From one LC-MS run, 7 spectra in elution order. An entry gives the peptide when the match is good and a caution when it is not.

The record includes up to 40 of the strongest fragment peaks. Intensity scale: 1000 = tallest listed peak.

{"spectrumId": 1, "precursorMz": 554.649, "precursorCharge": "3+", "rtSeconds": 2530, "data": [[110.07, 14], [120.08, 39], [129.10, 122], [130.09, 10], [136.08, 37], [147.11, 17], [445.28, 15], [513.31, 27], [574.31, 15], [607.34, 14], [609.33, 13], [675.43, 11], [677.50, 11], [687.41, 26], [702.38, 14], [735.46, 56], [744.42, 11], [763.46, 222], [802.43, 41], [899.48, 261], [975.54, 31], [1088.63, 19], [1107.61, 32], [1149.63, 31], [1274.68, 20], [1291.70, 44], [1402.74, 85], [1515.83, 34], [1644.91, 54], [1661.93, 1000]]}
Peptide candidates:
1) KLRDLHPDLEGQLK | 99%
Calculated mass: 1660.9261 Da; Cleavages seen: 9 of 13; Taxon: Homo sapiens
Assigned peaks:
  147.11 y1+
  445.28 y4+
  574.31 y5+
  687.41 y6+
  802.43 y7+
  899.48 y8+
  1149.63 y10+
  513.31 b4+
  763.46 b6+
  975.54 b8+
  1088.63 b9+
  609.33 b10++
  1274.68 b11+
  1402.74 b12+
  1515.83 b13+
  129.10 y1-H2O+
  130.09 y1-NH3+
  702.38 y12-NH3++
  735.46 a6+
  1661.93 prec+
  110.07 imm. H

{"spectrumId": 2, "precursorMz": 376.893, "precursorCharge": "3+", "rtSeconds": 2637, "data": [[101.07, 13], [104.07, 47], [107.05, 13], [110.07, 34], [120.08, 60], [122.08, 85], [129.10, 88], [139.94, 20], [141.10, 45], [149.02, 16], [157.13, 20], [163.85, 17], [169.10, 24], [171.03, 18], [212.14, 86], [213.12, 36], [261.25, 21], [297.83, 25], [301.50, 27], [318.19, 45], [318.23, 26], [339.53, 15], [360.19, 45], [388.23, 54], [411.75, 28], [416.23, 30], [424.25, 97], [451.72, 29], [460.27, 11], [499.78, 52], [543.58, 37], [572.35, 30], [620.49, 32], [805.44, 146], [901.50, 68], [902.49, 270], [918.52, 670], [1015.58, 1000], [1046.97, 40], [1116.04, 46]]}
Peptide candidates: no confident match

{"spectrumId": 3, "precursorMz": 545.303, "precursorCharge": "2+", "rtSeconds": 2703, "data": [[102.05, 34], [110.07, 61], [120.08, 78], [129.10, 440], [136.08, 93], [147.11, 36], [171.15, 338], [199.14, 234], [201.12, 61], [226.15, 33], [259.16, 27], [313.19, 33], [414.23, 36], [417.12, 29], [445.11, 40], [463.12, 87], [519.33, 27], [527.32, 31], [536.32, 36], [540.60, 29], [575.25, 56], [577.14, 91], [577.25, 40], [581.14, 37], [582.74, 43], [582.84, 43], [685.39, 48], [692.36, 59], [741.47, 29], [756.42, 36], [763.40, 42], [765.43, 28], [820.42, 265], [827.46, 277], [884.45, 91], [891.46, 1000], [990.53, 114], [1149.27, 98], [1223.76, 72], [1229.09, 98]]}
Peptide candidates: unidentified

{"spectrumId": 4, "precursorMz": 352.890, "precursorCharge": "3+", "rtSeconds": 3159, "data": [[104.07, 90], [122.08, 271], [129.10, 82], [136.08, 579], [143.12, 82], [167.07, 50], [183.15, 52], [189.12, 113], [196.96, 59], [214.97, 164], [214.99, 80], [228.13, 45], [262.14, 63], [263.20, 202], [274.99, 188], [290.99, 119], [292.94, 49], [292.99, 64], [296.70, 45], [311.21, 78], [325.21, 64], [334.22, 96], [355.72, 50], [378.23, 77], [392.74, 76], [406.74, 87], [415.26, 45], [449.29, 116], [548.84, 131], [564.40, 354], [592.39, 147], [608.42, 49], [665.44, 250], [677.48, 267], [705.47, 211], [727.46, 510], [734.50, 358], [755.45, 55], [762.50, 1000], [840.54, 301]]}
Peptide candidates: unidentified

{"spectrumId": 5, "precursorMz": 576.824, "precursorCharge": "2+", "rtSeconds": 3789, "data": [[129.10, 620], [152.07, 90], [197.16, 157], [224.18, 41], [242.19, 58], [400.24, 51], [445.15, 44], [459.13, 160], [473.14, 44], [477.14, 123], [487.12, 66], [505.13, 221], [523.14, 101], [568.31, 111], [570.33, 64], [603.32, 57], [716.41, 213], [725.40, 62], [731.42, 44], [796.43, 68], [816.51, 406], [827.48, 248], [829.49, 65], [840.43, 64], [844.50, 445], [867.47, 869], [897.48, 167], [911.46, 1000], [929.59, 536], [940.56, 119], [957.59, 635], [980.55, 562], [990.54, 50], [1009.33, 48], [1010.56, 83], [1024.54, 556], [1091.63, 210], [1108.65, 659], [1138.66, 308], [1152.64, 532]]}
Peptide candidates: no reliable match

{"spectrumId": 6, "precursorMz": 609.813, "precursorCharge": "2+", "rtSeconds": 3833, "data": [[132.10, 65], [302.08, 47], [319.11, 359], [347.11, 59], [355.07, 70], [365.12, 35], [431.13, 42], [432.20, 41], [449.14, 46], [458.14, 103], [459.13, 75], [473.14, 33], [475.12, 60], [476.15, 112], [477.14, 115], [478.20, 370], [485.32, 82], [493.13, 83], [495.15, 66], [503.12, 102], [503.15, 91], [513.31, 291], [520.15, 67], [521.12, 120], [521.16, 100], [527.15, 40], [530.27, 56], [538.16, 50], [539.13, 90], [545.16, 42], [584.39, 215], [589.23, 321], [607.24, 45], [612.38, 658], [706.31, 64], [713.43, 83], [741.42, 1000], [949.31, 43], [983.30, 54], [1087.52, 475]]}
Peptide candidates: unidentified

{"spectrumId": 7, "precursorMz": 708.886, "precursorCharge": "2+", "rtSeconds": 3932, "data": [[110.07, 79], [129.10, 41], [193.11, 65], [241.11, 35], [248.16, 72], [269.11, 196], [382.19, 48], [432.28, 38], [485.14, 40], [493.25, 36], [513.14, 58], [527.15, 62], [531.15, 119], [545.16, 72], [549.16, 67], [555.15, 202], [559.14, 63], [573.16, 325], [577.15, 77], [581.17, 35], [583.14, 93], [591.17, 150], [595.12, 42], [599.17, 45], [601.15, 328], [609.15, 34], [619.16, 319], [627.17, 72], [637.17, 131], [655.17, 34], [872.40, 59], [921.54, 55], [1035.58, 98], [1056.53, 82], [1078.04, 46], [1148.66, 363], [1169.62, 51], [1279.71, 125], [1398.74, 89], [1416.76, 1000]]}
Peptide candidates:
1) HMINGFTALALTK | 99%
Calculated mass: 1415.7595 Da; Cleavages seen: 8 of 12; Taxon: Homo sapiens
Assigned peaks:
  248.16 y2+
  432.28 y4+
  921.54 y9+
  1035.58 y10+
  1148.66 y11+
  1279.71 y12+
  269.11 b2+
  382.19 b3+
  872.40 b8+
  493.25 b9++
  1056.53 b10+
  1169.62 b11+
  129.10 y1-H2O+
  241.11 a2+
  1416.76 prec+
  110.07 imm. H

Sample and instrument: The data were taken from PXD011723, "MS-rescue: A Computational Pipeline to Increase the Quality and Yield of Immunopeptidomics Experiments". Taxon: Homo sapiens. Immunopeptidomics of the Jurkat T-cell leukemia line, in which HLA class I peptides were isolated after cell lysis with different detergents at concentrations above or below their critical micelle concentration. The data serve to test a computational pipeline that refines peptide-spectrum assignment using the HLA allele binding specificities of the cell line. Data were acquired on peptides that had not been treated with a protease. Spectra from Orbitrap Fusion Lumos.